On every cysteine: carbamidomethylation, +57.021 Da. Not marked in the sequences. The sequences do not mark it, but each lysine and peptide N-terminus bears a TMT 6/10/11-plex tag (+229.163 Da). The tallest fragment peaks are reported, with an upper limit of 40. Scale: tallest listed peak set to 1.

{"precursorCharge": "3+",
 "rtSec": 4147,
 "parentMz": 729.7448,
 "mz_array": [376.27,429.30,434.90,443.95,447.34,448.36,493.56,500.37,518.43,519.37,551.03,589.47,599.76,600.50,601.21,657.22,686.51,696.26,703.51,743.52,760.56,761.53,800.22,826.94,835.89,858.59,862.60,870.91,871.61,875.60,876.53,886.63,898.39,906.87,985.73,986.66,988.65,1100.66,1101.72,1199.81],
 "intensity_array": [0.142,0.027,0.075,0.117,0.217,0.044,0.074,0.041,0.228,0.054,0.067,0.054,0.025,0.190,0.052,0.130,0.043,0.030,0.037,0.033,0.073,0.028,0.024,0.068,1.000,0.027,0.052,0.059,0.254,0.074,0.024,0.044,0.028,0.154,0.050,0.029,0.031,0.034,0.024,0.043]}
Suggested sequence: AAGAWTVVDVIDGNAAAK
Match probability: 0.99
Calculated mass: 2186.2101 Da
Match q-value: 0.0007
From protein: Flavodoxin-like domain-containing protein (PECAL_3P15340, A0A8J2SGK9)
Location: 28-45
Protein's organism: Pelagomonas calceolata
Residues the ladder does not order: A1-G3, W5-V7
Marked peaks:
y1 376.27
y2 447.34
y3 518.43
y4 589.47
y5 703.51
y6 760.56
y7 875.60
y8 988.65
b3 429.30
b4 500.37
b7 886.63
b7(2+) 443.95
b8 985.73
b9 1100.66
b9(2+) 551.03
b10 1199.81
b10(2+) 600.50
b11(2+) 657.22
b14(2+) 800.22
b15(2+) 835.89
b17(2+) 906.87
y2 M+1 448.36
y3 M+1 519.37
y6 M+1 761.53
y7 M+1 876.53
b8 M+1 986.66
b9 M+1 1101.72

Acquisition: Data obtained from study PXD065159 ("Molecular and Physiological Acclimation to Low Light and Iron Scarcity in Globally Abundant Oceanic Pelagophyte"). Sample source (organism): Pelagomonas calceolata. The sample: strain: CCMP1756; material: cells; medium: Aquil synthetic seawater; mixed conditions: iron replete, deplete and resupply at high and low light, day and night, plus pooled reference; fraction: 3. The protease here was trypsin. Instrument: LTQ Orbitrap Velos (fragmentation by CID). Fragment m/z values are accurate only to about 0.5.